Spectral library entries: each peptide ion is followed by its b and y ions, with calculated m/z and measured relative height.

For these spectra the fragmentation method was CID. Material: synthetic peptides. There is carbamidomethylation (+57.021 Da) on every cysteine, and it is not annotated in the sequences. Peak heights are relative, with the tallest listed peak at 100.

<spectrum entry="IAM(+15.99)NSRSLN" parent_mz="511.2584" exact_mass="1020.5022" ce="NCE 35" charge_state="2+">
<mass_to_charge>185.128 246.145 332.164 333.177 345.174 388.690 419.198 445.232 446.207 454.716 489.278 533.239 576.310 689.340 690.353 776.372 837.388 889.456 908.425</mass_to_charge>
<intensity>13 2 8 10 4 31 100 44 25 56 44 4 23 21 48 29 37 87 12</intensity>
<assignment>"b2+" "y2+" "b3+" "y3+" "b6++" "b7++" "y7++" "b8++" "b4+" "y8++" "y4+" "b5+" "y5+" "b6+" "y6+" "b7+" "y7+" "b8+" "y8+"</assignment>
</spectrum>

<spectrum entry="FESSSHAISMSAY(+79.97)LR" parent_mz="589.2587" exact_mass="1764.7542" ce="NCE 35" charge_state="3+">
<mass_to_charge>175.119 277.118 288.203 301.639 338.140 345.155 364.150 373.659 410.675 430.201 451.182 454.191 473.717 510.733 531.233 538.214 539.237 546.251 582.753 602.270 614.781 618.272 658.297 675.273 689.302 701.813 739.786 745.329 746.310 796.329 809.850 820.342 859.394 907.374 946.427 1020.458 1077.467</mass_to_charge>
<intensity>2 14 2 2 1 10 3 5 11 11 2 12 5 5 19 2 9 6 20 17 4 3 3 3 31 6 3 100 17 3 4 9 9 13 7 1 3</intensity>
<assignment>"y1+" "b2+" "y2+" "y4++" "b6++" "y5++" "b3+" "b7++" "y6++" "b8++" "b4+" "y7++" "b9++" "y8++" "y3+" "b5+" "b10++" "y9++" "b11++" "y4+" "y10++" "b12++" "y11++" "b6+" "y5+" "y12++" "b13++" "y13++" "b7+" "b14++" "y14++" "y6+" "b8+" "y7+" "b9+" "y8+" "b10+"</assignment>
</spectrum>

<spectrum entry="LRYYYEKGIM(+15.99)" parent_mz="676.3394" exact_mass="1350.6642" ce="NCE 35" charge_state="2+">
<mass_to_charge>270.192 279.137 336.159 433.256 464.254 508.764 537.274 593.296 596.319 619.797 756.360 759.382 888.425 919.423 1016.520 1073.542 1082.486 1186.625</mass_to_charge>
<intensity>11 7 12 7 26 23 73 89 26 3 11 37 82 5 100 19 16 26</intensity>
<assignment>"b2+" "y2+" "y3+" "b3+" "y4+" "b7++" "b8++" "y5+" "b4+" "y9++" "y6+" "b5+" "b6+" "y7+" "b7+" "b8+" "y8+" "b9+"</assignment>
</spectrum>

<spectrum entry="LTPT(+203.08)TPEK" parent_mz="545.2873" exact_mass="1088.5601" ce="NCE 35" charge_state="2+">
<mass_to_charge>215.139 438.221 488.745 875.436</mass_to_charge>
<intensity>12 100 1 42</intensity>
<assignment>"b2+" "y6++" "y7++" "y6+"</assignment>
</spectrum>

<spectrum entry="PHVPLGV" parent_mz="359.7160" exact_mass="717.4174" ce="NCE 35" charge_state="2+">
<mass_to_charge>118.086 175.108 235.119 272.666 288.192 301.176 334.187 385.245 431.240 484.313 544.324 601.346</mass_to_charge>
<intensity>16 58 39 1 5 14 37 66 3 7 100 75</intensity>
<assignment>"y1+" "y2+" "b2+" "b5++" "y3+" "b6++" "b3+" "y4+" "b4+" "y5+" "b5+" "b6+"</assignment>
</spectrum>

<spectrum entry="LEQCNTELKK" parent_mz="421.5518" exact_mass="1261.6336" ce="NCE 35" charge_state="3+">
<mass_to_charge>147.113 243.134 275.208 309.695 366.716 371.193 388.292 446.731 510.761 517.334 531.223 558.771 575.282 618.382 875.356</mass_to_charge>
<intensity>2 25 1 2 2 2 7 9 100 5 1 2 61 2 1</intensity>
<assignment>"y1+" "b2+" "y2+" "y5++" "y6++" "b3+" "y3+" "y7++" "y8++" "y4+" "b4+" "b9++" "y9++" "y5+" "b7+"</assignment>
</spectrum>